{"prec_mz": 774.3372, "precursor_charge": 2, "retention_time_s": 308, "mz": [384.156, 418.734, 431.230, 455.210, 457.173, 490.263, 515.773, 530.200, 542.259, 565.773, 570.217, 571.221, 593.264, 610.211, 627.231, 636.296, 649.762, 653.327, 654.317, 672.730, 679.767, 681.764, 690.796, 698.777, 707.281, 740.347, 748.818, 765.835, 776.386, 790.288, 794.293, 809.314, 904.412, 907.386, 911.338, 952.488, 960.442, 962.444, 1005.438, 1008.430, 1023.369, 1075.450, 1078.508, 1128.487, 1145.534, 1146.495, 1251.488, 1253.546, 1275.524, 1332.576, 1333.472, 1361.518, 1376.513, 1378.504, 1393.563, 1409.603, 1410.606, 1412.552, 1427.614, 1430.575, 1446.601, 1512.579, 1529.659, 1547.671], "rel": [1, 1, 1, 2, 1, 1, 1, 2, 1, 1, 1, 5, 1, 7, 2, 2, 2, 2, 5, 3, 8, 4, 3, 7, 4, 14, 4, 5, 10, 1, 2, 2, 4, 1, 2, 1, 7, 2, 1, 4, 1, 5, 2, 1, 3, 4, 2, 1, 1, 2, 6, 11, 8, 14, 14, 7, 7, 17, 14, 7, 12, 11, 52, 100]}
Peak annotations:
384.156: b4-H2O
490.263: y5
570.217: b6-H2O
627.231: b7-H2O
636.296: y6-NH3
653.327: y6
740.347: y7
765.835: p-NH3^2
790.288: b8-H2O
960.442: y9
1075.450: y10
1128.487: y11-H2O
1146.495: y11
1275.524: y12
1332.576: y13
Best hit: QSGQ[Deamidated]ADGYSYSAANK
Confidence: tentative, 55%
Other contenders: Q[Deamidated]SGQADGYSYSAANK, speculative, 30%
Protein match: Cytochrome c (AM587_10014614, W2LXK5)

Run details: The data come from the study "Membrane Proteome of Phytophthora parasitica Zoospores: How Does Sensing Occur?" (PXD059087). Sampled organism(s): Phytophthora nicotianae. Sample details: material: zoospore flagella membrane fraction; time: zoospore stage; medium: V8 liquid medium, then 2% water agar for 7 days, zoospores released in water; extract: membrane-enriched (Mem-PER), SDS-PAGE gel band in-gel tryptic digest. Peptides were generated by digestion with trypsin. What were the spectra measured on? timsTOF Pro.